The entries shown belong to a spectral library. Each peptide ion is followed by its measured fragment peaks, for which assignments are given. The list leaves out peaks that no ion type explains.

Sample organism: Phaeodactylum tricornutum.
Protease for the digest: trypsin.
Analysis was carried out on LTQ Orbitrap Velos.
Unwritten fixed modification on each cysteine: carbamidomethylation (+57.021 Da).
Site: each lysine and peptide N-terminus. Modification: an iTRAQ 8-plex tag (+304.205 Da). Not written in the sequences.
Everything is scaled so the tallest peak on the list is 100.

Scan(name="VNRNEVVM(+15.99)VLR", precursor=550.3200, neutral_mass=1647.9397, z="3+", peakList={158.091: (2, "y1-NH3"), 175.119: (12, "y1"), 271.176: (2, "y2-NH3"), 337.716: (2, "b3²⁺"), 404.278: (3, "b1"), 459.258: (4, "b5²⁺"), 508.791: (5, "b6²⁺"), 528.987: (100, "precursor-CH4SO³⁺"), 558.325: (5, "b7²⁺"), 569.377: (3, "y5-CH4SO"), 631.843: (4, "b8²⁺"), 668.443: (2, "y6-CH4SO")})
How sure: near certain, 99%

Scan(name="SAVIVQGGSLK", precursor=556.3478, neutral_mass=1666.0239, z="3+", peakList={101.071: (9, "imm. Q"), 186.087: (5, "internal-QG"), 213.159: (4, "internal-VI"), 228.135: (11, "internal-VQ"), 305.210: (11, "intact tag"), 438.266: (10, "y6-H2O²⁺"), 451.316: (66, "y1"), 463.280: (23, "b2"), 534.358: (8, "a3"), 562.348: (100, "b3"), 564.399: (22, "y2"), 647.437: (4, "a4"), 651.430: (11, "y3"), 675.432: (98, "b4"), 708.454: (20, "y4"), 747.464: (5, "y5-H2O"), 765.474: (67, "y5"), 774.501: (30, "b5"), 875.519: (5, "y6-H2O"), 876.508: (17, "y6-NH3"), 893.532: (21, "y6")})
How sure: near certain, 99%

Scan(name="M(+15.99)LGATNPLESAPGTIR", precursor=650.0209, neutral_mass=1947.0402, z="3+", peakList={175.119: (16, "y1"), 183.149: (35, "internal-PL-CO"), 211.144: (14, "internal-PL"), 216.098: (10, "internal-TN"), 272.165: (11, "y5²⁺"), 305.211: (12, "intact tag"), 340.187: (12, "internal-PLE"), 452.243: (29, "b1"), 511.786: (9, "y10-H2O²⁺"), 526.296: (13, "y5-NH3"), 543.325: (63, "y5"), 565.325: (16, "b2"), 614.365: (17, "y6"), 622.348: (20, "b3"), 693.385: (20, "b4"), 701.395: (47, "y7"), 794.430: (18, "b5"), 812.426: (18, "y8-H2O"), 830.436: (81, "y8"), 844.477: (17, "b6-CH4SO"), 891.462: (9, "b6-NH3"), 908.477: (100, "b6"), 943.521: (14, "y9"), 1040.568: (22, "y10"), 1041.578: (26, "y10 M+1")})
How sure: near certain, 99%

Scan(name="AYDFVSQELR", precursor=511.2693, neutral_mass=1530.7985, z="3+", peakList={136.075: (21, "imm. Y"), 175.119: (16, "y1"), 216.097: (6, "internal-SQ"), 271.176: (3, "y2-NH3"), 279.097: (9, "internal-YD"), 288.203: (15, "y2"), 345.140: (7, "internal-SQE"), 348.252: (2, "a1"), 376.245: (40, "b1"), 417.245: (11, "y3"), 528.277: (5, "y4-NH3"), 539.309: (12, "b2"), 545.303: (13, "y4"), 614.323: (3, "y5-H2O"), 615.308: (5, "y5-NH3"), 632.335: (100, "y5"), 654.336: (99, "b3"), 731.403: (29, "y6"), 773.409: (11, "a4"), 801.403: (32, "b4"), 878.472: (9, "y7"), 900.471: (3, "b5"), 993.501: (5, "y8")})
How sure: near certain, 99%